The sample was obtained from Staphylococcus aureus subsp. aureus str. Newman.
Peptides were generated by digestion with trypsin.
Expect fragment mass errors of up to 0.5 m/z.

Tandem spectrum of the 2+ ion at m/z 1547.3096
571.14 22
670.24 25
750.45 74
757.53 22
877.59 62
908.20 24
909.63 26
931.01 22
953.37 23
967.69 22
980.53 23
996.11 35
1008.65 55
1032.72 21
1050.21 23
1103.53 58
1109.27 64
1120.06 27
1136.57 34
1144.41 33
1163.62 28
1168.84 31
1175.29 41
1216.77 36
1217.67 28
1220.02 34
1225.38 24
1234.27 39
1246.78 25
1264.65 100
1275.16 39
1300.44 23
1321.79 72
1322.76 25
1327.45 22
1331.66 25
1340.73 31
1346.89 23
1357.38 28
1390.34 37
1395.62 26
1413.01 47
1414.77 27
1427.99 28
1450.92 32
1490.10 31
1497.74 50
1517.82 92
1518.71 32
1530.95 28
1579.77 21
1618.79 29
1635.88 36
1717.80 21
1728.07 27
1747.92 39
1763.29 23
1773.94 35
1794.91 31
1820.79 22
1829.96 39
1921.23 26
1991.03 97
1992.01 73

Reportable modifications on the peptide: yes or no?
Modified: yes (a heavy SILAC label on R2 and a heavy SILAC label on K26).

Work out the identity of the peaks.
877.59 y7+, 1346.89 y11+, 1829.96 y16+, 1414.77 y24++, 1497.74 y25++, 750.45 b6+, 1008.65 b8+, 1136.57 b9+, 1264.65 b10+, 1321.79 b11+, 1517.82 b13+, 1618.79 b14+, 1747.92 b15+, 1991.03 b17+, 996.11 b17++, 1109.27 b19++, 1234.27 b21++, 1163.62 y20-H2O++, 1246.78 b10-H2O+, 980.53 a8+, 1322.76 b11+ M+1, 1518.71 b13+ M+1, 1992.01 b17+ M+1

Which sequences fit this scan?
1. VR[+10.0083]ELLEEEQQGPVTEQDIISYVLYPK[+8.0142] (secure, 99%)

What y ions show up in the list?
y7, y11, y16, y24 and y25.

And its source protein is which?
Pyruvate carboxylase (pycA, A0A0H3JRU9), residues 958 to 983.